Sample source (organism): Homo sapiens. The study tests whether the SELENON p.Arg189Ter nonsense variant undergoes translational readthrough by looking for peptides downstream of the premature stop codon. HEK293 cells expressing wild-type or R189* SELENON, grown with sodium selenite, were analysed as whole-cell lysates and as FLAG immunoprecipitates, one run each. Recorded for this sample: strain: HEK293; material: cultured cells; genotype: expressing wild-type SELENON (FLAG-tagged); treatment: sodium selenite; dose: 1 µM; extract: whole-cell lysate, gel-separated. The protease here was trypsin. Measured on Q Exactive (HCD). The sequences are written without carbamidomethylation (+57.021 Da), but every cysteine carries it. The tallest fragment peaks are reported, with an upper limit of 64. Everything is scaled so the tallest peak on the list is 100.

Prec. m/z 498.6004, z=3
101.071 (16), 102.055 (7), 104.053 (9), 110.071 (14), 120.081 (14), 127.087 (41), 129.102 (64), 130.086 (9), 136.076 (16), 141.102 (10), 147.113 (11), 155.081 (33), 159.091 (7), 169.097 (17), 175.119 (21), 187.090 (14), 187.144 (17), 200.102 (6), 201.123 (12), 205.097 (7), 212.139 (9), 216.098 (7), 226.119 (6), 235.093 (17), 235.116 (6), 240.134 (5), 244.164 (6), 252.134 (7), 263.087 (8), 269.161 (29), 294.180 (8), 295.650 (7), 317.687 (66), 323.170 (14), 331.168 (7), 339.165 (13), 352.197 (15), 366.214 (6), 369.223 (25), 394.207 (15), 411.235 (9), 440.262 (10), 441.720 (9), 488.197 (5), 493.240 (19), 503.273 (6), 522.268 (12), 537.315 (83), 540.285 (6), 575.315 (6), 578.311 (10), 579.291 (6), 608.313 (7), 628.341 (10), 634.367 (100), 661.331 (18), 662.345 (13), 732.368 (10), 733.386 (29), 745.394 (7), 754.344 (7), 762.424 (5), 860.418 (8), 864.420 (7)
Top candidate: GPPSPGPAAQPPAPPR 0.99
Modified residues: none
Formula: C67H104N20O19
Error: +0.5 ppm
Share of listed intensity explained: 61%
Bond coverage: 11 of 15
Protein match: Selenoprotein N (SELENON, Q9NZV5)
Protein's organism: Homo sapiens
Observed mass: 1492.779 Da
Fragment annotation: 101.071: Q immonium, 127.087: a2, 141.102: PA-28 internal, 155.081: b2, 169.097: PA internal, 175.119: y1, 200.102: AQ internal, 226.119: QP internal, 240.134: PAA internal, 252.134: b3, 269.161: y5(2+), 317.687: y6(2+), 323.170: QPP internal, 339.165: b4, 352.197: y3-17, 369.223: y3, 394.207: AQPP internal, 440.262: y4, 493.240: b6, 522.268: PGPAAQ internal, 537.315: y5, 578.311: y12(2+), 634.367: y6, 661.331: b8, 732.368: b9, 745.394: y7-17, 762.424: y7, 860.418: b10